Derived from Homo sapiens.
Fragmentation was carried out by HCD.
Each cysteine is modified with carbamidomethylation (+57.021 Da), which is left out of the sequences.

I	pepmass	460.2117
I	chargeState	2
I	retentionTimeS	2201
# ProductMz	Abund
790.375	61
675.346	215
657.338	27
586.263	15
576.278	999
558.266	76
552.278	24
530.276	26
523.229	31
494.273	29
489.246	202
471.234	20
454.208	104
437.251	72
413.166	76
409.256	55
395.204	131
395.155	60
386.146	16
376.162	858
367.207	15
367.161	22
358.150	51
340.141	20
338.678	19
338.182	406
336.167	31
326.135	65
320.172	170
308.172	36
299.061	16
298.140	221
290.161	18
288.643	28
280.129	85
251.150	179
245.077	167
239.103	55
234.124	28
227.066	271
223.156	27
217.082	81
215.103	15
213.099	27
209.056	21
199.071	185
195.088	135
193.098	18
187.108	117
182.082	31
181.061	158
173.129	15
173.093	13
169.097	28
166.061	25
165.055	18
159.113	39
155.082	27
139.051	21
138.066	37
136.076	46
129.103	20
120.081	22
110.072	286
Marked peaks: 182.082: y1; 239.103: y2; 376.162: y3; 489.246: y4; 576.278: y5; 288.643: y5++; 675.346: y6; 790.375: y7; 245.077: b2; 358.150: y3-H2O; 471.234: y4-H2O; 558.266: y5-H2O; 657.338: y6-H2O; 227.066: b2-H2O; 326.135: b3-H2O; 413.166: b4-H2O; 217.082: a2; 159.113: int(VS-CO); 169.097: int(VS-H2O); 187.108: int(VS); 195.088: int(HG); 215.103: int(DV); 223.156: int(LH-CO); 251.150: int(LH); 308.172: int(LHG); 320.172: int(SLH-H2O); 338.182: int(SLH); 395.204: int(SLHG); 437.251: int(VSLH); 110.072: immonium H; 136.076: immonium Y
Top candidate: EDVSLHGY
Probability correct: 0.99
Modifications: none
Molecular formula: C40H58N10O15
Precursor error: +0.6 ppm
Intensity explained: 77%
Bond coverage: 7 of 7
Protein match: Twinfilin-1 (TWF1, Q12792)
Stretches of unproven order: none